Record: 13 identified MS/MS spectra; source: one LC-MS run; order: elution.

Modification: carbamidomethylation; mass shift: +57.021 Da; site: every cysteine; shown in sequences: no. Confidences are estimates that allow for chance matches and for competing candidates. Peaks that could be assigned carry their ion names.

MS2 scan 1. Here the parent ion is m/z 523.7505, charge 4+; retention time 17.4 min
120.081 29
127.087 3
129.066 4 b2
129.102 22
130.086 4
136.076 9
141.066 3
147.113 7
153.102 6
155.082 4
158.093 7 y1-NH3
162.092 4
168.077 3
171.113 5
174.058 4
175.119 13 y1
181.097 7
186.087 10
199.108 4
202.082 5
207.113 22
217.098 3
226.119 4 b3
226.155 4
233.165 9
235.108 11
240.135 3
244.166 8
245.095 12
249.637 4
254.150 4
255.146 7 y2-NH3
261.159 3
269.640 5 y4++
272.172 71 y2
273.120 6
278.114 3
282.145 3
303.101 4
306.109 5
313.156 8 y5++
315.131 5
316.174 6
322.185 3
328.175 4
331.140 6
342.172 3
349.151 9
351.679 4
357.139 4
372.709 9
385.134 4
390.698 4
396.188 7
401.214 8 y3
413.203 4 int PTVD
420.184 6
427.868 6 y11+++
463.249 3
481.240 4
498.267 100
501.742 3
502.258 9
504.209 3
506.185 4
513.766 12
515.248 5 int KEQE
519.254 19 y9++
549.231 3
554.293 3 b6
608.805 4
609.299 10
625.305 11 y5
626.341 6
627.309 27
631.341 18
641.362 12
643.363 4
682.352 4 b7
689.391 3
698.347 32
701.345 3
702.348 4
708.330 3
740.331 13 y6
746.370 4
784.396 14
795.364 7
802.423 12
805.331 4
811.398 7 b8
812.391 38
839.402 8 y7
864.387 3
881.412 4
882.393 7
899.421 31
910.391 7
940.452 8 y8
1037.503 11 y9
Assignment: AGPAKEQEPM[Oxidation]PTVDSHEPR (almost certain)
Monoisotopic mass: 2090.9691 Da

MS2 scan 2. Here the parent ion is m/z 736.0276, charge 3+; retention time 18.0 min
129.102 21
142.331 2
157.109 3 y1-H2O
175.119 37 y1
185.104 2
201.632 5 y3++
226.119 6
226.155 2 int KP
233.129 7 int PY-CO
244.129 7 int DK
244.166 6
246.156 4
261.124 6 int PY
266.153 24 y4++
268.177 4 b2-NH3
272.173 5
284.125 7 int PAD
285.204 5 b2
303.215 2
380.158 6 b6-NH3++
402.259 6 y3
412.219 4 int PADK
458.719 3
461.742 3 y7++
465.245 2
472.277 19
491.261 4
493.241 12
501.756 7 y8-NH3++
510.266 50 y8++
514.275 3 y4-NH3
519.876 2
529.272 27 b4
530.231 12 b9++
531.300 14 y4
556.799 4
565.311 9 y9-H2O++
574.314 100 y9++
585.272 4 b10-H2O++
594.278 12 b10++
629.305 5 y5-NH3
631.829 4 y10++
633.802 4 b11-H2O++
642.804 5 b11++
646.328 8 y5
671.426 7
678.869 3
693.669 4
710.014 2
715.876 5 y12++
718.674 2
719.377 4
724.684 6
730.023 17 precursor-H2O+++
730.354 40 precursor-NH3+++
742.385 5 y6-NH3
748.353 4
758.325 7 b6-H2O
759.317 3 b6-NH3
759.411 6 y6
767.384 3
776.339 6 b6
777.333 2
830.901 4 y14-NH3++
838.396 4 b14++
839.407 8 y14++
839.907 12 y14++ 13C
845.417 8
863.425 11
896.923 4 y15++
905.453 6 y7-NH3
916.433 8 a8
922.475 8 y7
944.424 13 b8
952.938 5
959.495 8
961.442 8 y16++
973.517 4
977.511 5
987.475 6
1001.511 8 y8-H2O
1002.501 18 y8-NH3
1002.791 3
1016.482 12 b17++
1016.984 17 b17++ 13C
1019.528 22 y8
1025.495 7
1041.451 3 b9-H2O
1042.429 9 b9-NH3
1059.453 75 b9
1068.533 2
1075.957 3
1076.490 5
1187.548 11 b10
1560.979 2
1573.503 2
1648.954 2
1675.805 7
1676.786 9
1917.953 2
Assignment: KREDCSPADKPYIDEARR (almost certain)
Monoisotopic mass: 2205.0597 Da

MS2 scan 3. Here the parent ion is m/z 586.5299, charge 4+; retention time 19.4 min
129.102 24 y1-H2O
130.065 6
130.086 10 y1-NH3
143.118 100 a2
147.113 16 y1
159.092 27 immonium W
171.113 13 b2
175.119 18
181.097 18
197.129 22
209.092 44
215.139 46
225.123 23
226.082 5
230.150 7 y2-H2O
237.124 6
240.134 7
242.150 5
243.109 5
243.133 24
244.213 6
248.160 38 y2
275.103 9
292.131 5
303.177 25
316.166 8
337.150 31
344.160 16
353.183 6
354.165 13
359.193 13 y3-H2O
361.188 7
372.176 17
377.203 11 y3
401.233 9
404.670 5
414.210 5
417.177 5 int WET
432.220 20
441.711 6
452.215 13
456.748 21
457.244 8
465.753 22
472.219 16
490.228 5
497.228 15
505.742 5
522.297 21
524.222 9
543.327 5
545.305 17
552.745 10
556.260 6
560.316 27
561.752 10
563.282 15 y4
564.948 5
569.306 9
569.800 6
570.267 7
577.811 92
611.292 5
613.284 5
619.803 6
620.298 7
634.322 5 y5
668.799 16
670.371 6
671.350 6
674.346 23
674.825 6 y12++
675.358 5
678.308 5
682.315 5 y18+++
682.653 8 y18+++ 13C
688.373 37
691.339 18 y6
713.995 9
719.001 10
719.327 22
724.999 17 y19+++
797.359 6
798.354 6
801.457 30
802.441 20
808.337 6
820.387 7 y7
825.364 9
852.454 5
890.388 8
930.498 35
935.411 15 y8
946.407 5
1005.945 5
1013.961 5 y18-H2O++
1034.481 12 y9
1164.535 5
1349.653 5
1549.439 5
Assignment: AVQNSSRHDGKEVDEGAWETK (almost certain)
Monoisotopic mass: 2342.0887 Da

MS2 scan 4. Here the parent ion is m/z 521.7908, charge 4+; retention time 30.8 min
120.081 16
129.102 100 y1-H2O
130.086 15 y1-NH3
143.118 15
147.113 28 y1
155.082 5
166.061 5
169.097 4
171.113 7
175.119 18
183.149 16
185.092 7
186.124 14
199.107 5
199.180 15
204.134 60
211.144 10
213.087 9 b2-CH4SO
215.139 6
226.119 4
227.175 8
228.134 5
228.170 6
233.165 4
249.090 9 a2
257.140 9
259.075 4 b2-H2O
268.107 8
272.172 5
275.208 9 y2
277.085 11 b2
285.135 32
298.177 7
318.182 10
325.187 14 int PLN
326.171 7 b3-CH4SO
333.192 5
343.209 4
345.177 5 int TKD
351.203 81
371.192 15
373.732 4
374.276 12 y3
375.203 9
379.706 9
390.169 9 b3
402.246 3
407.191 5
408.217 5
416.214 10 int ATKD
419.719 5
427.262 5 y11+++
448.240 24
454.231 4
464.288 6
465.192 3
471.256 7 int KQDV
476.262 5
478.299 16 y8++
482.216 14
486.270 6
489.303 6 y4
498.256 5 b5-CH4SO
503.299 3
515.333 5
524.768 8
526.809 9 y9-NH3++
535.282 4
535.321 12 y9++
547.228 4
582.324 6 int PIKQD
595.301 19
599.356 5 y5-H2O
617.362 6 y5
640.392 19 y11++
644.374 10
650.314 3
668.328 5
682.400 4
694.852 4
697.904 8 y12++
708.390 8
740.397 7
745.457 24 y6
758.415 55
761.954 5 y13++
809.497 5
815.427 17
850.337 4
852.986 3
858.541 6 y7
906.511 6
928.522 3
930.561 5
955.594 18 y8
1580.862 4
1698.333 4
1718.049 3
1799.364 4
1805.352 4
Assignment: M[Oxidation]EIATKDPLNPIKQDVKK (almost certain)
Monoisotopic mass: 2083.1347 Da

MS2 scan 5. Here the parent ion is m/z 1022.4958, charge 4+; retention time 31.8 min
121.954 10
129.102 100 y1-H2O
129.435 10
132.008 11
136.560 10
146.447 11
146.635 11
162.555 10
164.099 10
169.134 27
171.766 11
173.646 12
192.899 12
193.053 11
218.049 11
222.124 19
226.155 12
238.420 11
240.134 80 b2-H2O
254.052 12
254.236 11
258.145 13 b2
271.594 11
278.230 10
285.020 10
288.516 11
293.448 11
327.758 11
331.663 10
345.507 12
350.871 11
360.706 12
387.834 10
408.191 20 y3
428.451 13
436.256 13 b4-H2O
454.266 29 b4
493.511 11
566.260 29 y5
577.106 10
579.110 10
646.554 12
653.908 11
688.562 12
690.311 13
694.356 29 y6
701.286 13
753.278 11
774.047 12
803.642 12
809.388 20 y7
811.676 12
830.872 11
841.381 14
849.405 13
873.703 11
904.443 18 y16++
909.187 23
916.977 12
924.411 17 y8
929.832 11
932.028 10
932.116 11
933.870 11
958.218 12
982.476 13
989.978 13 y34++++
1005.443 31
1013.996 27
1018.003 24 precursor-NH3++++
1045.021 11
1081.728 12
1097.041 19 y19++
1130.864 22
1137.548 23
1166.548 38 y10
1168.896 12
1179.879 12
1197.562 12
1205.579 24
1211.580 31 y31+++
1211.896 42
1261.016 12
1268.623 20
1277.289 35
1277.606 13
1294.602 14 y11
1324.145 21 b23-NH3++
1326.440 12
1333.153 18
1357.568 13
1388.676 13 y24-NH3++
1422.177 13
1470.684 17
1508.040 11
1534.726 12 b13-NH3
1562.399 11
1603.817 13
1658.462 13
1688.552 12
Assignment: EKPVPKQNENEEENLDKEQTGNLKQELDDKSATCK as its M+1 isotope (highly likely)
Monoisotopic mass: 4084.9495 Da

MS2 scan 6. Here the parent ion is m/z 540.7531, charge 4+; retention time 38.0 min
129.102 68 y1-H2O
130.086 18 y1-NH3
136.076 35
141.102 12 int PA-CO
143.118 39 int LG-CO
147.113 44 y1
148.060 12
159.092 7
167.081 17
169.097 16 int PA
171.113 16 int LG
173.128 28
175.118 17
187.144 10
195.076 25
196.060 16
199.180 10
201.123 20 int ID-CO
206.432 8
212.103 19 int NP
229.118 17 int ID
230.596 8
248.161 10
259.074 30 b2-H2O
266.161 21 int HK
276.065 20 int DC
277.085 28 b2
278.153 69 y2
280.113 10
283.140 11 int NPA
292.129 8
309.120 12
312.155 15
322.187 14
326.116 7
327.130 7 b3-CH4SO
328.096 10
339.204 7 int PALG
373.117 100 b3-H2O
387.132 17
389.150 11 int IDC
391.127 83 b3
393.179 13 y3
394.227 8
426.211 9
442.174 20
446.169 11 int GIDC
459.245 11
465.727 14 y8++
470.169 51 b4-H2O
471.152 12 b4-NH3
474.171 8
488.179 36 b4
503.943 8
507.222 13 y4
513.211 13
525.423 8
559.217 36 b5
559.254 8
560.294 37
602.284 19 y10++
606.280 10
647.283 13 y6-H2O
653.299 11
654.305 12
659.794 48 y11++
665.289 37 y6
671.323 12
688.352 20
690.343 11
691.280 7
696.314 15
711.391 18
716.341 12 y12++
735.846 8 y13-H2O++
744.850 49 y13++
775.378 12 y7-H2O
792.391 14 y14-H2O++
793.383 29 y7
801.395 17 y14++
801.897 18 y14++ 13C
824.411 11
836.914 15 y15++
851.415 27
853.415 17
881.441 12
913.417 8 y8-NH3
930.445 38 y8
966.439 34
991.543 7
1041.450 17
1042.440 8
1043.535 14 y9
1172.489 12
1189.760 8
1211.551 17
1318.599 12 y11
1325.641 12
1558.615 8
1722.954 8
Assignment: EM[Oxidation]NPALGIDCLHKGTNDMK (almost certain)
Monoisotopic mass: 2158.9809 Da

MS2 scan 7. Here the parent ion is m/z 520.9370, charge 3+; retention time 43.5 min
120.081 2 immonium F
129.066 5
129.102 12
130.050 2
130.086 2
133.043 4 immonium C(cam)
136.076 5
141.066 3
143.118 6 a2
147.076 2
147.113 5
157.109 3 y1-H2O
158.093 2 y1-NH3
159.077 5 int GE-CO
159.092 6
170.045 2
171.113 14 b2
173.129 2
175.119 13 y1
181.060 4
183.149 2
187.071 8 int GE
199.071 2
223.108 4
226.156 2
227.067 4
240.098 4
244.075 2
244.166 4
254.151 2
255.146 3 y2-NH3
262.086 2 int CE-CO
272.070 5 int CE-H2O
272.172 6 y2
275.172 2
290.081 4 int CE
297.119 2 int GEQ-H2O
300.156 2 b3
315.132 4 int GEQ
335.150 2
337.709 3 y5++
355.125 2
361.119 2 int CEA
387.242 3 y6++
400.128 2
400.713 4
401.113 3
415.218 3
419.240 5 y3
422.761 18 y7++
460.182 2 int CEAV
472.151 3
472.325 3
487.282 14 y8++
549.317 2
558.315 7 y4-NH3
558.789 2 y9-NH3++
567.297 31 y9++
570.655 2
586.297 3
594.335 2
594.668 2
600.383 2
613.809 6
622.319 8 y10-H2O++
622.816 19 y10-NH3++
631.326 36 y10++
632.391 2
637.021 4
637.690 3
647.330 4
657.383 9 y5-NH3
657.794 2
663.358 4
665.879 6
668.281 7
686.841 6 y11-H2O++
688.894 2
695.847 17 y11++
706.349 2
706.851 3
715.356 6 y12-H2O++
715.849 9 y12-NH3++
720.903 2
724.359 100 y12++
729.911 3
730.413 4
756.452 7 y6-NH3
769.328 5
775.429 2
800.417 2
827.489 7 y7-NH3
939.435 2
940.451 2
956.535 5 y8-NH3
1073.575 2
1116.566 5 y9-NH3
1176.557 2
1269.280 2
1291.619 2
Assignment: LGEQCEAVVRFPR (almost certain)
Monoisotopic mass: 1559.7878 Da

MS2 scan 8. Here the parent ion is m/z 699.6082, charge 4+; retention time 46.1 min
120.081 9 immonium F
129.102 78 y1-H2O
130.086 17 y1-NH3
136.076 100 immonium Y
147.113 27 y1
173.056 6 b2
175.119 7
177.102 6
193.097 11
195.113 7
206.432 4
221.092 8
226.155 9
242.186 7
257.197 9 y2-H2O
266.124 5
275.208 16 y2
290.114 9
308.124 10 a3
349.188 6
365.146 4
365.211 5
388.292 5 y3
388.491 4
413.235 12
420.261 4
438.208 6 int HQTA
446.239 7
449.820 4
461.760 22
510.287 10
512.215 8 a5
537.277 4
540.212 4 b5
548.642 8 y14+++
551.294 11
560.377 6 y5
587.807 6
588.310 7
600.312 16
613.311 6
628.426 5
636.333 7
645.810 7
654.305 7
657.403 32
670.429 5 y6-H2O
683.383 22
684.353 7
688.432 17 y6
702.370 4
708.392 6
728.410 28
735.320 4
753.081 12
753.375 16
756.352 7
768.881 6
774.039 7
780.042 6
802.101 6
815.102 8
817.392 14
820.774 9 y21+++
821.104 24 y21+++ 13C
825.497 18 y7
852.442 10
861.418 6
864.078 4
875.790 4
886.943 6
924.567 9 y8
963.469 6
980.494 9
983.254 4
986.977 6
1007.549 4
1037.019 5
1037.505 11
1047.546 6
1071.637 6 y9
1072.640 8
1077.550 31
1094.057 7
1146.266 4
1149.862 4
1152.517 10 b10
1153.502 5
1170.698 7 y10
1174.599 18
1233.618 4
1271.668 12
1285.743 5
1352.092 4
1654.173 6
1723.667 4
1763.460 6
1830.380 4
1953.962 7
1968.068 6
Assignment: N[Deamidated]GYGFINRNDTKEDVFVHQTAIKK (almost certain)
Monoisotopic mass: 2794.4038 Da

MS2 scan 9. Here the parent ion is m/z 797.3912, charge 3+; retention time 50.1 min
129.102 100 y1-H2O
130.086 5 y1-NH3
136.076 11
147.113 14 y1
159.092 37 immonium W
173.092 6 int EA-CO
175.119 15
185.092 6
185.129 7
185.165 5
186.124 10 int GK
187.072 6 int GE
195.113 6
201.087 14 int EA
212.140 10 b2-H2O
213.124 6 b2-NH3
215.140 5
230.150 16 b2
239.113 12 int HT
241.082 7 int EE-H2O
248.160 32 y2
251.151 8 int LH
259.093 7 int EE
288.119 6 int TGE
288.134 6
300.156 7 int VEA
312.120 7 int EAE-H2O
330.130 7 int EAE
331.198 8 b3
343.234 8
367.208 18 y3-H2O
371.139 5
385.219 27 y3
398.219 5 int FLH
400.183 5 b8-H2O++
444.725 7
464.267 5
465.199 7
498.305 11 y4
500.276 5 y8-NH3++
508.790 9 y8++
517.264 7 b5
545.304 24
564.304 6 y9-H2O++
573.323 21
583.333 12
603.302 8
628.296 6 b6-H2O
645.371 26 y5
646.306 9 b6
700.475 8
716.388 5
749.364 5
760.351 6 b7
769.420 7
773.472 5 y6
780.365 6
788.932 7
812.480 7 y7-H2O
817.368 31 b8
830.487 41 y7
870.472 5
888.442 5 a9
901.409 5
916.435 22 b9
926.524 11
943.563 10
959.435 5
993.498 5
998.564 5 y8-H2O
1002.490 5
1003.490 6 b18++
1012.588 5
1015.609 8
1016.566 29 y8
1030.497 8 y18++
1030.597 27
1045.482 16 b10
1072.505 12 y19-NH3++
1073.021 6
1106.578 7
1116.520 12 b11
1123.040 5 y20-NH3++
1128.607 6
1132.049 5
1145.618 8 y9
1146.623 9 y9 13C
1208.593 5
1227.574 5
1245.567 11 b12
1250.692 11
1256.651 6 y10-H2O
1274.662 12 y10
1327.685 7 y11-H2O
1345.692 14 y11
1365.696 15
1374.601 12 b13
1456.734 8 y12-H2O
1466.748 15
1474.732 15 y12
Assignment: KTTGEENGVEAEEWGKFLHTK (almost certain)
Monoisotopic mass: 2389.1550 Da

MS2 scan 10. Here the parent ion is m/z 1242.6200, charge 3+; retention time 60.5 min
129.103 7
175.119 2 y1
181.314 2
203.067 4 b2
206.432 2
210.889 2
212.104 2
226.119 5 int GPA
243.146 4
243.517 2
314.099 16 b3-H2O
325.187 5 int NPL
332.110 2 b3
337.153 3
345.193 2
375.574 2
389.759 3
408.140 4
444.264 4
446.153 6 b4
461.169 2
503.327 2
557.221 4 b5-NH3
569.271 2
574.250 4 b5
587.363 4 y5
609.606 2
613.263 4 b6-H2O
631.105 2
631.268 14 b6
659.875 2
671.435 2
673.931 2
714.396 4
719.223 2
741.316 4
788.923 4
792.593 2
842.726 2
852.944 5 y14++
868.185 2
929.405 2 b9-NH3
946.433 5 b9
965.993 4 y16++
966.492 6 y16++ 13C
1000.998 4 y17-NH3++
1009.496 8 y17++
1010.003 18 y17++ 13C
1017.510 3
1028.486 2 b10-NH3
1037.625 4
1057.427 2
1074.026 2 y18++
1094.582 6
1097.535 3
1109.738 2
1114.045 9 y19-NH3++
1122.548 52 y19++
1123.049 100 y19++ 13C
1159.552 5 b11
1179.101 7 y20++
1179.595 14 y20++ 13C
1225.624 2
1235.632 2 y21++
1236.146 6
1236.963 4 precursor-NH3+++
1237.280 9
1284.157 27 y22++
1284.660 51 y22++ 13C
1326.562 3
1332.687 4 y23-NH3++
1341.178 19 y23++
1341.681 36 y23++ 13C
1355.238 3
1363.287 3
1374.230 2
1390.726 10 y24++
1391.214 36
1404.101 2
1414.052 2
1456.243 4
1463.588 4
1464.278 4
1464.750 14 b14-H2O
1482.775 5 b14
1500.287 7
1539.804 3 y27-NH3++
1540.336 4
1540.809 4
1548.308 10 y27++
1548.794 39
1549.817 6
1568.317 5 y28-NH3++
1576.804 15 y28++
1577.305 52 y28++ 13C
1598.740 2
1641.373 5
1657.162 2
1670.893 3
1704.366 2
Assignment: DSENKGPAFVNPLIPESPEEEELFRQGELNKGR (almost certain)
Monoisotopic mass: 3724.8333 Da

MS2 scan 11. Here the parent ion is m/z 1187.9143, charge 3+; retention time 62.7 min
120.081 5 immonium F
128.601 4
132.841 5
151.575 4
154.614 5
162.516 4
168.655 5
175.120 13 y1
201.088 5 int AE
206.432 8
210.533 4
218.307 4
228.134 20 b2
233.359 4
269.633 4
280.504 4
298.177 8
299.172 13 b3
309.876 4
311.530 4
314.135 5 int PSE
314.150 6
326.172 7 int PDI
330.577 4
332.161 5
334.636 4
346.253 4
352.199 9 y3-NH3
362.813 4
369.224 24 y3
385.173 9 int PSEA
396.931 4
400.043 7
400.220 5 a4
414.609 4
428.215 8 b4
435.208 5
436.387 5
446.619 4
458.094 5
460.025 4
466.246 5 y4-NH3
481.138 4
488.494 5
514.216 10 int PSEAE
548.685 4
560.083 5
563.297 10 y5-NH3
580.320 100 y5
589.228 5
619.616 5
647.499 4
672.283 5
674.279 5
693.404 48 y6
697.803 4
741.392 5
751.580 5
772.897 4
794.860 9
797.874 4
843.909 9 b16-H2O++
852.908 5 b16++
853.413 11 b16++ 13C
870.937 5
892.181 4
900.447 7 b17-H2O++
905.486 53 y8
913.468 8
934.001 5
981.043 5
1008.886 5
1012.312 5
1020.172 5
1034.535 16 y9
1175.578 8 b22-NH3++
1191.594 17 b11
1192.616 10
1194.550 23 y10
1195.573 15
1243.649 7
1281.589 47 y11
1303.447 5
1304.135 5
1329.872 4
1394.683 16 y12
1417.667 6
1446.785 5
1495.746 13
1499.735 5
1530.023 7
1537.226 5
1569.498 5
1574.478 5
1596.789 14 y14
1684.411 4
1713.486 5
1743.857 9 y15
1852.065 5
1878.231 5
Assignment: VQAEYNSIKGTPSEAEIFTTLSCEPDIPNPPR as its M+1 isotope (highly likely)
Monoisotopic mass: 3559.7141 Da

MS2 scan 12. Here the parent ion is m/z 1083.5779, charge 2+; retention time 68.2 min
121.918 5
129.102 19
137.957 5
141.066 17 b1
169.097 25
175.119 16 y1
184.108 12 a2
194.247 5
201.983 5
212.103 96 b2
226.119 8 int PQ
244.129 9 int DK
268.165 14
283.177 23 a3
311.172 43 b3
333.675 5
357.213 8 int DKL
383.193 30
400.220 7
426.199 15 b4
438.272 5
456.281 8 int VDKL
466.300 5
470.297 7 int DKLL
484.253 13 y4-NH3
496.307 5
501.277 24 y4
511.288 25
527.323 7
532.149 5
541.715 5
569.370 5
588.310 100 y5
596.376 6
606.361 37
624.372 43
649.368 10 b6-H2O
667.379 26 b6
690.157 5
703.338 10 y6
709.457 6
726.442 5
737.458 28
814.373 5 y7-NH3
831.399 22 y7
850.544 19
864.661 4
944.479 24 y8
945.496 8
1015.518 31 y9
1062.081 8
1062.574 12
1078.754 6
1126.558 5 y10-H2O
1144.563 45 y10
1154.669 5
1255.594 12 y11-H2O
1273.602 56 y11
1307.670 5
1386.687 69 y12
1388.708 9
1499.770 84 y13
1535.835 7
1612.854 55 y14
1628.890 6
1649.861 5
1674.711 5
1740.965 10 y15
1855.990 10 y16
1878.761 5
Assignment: [Carbamyl]-PAVDKLLLEEALQDSPQTR (almost certain)
Monoisotopic mass: 2165.1328 Da

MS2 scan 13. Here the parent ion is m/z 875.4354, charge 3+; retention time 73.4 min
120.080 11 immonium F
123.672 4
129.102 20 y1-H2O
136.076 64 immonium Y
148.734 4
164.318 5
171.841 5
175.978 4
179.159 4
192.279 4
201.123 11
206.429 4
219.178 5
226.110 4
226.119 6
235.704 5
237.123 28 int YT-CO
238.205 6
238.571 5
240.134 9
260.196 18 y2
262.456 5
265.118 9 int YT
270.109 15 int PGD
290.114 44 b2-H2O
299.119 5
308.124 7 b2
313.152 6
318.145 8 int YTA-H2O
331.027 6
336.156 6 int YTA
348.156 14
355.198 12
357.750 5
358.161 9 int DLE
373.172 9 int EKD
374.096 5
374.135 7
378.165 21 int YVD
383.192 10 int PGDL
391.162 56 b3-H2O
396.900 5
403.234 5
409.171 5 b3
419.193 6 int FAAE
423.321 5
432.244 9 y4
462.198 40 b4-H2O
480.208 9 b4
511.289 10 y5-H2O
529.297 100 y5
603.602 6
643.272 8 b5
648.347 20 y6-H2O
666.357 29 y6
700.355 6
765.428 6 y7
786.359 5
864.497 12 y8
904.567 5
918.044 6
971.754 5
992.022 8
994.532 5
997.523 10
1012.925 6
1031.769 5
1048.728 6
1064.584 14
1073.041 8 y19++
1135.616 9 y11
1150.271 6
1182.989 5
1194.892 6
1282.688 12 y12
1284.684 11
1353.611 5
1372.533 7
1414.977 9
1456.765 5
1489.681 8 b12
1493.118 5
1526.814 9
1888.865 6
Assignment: [Carbamyl]-TYTAYVDLEKDFAAEVVHPGDLK (almost certain)
Monoisotopic mass: 2623.2806 Da

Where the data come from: Sample source (organism): Homo sapiens. Sample details: clinical group: histologically normal; time: fetal; material: ovary; extract: basic reversed-phase peptide fractionation; method: basic reversed-phase fractionation, LTQ Orbitrap Elite; fraction: 10. Enzymatic digestion was performed using trypsin. Fragmentation technique: HCD.